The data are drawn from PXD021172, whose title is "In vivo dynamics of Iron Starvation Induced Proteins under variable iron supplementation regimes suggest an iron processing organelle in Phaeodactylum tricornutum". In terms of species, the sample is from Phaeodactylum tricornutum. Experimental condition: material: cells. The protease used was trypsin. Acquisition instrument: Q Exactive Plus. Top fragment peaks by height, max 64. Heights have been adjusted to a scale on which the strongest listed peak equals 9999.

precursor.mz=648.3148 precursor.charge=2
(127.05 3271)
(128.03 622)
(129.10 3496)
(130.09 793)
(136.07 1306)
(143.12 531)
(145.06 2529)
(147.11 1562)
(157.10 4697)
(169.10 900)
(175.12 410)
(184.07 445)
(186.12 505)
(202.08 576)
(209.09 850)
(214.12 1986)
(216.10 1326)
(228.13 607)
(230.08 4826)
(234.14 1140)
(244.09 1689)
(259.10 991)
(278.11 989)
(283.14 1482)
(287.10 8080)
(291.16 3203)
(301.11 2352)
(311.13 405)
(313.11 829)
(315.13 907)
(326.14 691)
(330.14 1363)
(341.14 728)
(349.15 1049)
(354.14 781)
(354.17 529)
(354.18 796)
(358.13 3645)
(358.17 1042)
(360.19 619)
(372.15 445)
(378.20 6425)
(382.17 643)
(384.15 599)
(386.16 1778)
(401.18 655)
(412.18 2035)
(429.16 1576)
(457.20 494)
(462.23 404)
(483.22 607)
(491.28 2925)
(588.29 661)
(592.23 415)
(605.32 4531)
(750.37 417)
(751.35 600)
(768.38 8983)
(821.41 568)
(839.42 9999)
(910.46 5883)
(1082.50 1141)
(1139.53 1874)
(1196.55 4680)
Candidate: VGGD(+57.02)AAYNLSGSK 80%; or (+57.02)-VGGDAAYNLSGSK 10%
From protein: Uncharacterized protein (PHATRDRAFT_50236, B7GDE6); Protein positions: 136-148; Organism: Phaeodactylum tricornutum; Measured neutral mass: 1294.615 Da
Ion assignments (best match):
- int(SG-H2O), 127.05
- a2, 129.10
- y1-NH3, 130.09
- immonium Y, 136.07
- int(SG), 145.06
- y1, 147.11
- b2, 157.10
- a3, 186.12
- int(GD(+57.02)-CO), 202.08
- b3, 214.12
- int(D(+57.02)A-CO), 216.10
- int(NL), 228.13
- int(GD(+57.02)), 230.08
- y2, 234.14
- int(D(+57.02)A), 244.09
- int(YN), 278.11
- int(GGD(+57.02)), 287.10
- y3, 291.16
- int(GD(+57.02)A), 301.11
- int(D(+57.02)AA), 315.13
- int(AYN), 349.15
- int(GGD(+57.02)A), 358.13
- a4, 358.17
- y4-H2O, 360.19
- int(GD(+57.02)AA), 372.15
- y4, 378.20
- b4, 386.16
- b5, 457.20
- int(AYNL), 462.23
- y5, 491.28
- y6-NH3, 588.29
- y6, 605.32
- y7-H2O, 750.37
- y7-NH3, 751.35
- y7, 768.38
- y8-H2O, 821.41
- y8, 839.42
- y9, 910.46
- y10, 1082.50
- y11, 1139.53
- y12, 1196.55